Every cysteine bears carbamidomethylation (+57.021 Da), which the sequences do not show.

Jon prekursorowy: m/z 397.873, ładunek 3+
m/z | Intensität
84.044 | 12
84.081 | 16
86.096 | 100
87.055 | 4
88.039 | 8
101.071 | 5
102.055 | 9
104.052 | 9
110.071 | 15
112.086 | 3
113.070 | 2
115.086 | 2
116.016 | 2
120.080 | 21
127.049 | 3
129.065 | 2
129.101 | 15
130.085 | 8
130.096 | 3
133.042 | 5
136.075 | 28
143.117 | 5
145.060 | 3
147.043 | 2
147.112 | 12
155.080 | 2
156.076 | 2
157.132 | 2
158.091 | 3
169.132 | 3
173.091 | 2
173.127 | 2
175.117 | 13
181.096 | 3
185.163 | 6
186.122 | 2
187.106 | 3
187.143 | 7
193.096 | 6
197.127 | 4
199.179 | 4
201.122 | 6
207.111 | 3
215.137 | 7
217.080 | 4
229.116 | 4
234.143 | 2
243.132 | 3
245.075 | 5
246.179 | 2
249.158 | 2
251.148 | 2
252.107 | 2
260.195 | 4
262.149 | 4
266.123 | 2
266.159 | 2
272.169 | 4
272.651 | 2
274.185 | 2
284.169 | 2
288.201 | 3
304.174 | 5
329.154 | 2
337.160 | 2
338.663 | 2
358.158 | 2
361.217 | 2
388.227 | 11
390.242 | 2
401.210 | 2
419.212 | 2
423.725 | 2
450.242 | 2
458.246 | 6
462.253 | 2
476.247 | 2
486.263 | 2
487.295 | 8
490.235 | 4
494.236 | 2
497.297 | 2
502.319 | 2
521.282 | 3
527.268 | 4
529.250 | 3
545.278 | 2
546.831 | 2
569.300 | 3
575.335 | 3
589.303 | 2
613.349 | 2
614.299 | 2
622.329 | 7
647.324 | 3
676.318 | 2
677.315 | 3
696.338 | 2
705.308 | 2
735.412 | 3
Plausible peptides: {"RFPGSCVNVR": "99%"}
Mods: only the fixed ones
Elemental formula: C50H82N18O14S
Calculated monoisotopic mass: 1190.5979 Da
Share of listed intensity explained: 18%
Protein match: trypsin (LOC115589972, A0A671UGD5)
Protein positions: 316-325
Organism: Sparus aurata
Fragment annotation: 87.055 immonium N; 112.086 immonium R-NH3; 120.080 immonium F; 133.042 immonium C(cam); 158.091 y1-NH3; 175.117 y1; 274.185 y2; 304.174 b2; 388.227 y3; 458.246 b4; 487.295 y4; 527.268 b5-H2O; 545.278 b5; 647.324 y5; 677.315 a6; 705.308 b6

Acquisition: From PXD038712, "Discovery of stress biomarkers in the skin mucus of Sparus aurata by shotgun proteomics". Species sampled: Sparus aurata. Proteins were proteolysed with trypsin. The measurements were made on Q Exactive.